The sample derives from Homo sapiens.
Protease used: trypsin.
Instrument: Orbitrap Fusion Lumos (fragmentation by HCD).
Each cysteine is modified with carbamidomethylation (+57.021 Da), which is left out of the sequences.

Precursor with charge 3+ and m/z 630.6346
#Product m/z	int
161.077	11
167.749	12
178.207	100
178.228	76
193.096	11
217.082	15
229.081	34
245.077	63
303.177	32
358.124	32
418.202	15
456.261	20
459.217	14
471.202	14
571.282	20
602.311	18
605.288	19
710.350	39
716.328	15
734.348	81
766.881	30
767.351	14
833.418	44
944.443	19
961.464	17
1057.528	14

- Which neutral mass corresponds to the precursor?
  That works out to 1888.882 Da: (m/z − 1.00728) × 3.

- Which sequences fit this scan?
  [+42.0106]-ADELSEK[+114.0429]QVYDAHTK
P(correct): 99%
Next best: none close

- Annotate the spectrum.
  456.26 [y4]; 571.28 [y5]; 734.35 [y6]; 833.42 [y7]; 961.46 [y8]; 602.31 [y9^2]; 710.35 [y11^2]; 766.88 [y12^2]; 229.08 [b2]; 358.12 [b3]; 471.20 [b4]; 716.33 [y6-H2O]; 944.44 [y8-NH3]; 217.08 [SE internal]; 245.08 [DE internal]; 459.22 [SEK[+114.0429] internal]

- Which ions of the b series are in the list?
  b2, b3 and b4.

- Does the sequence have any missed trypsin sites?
  Missed cleavages: none.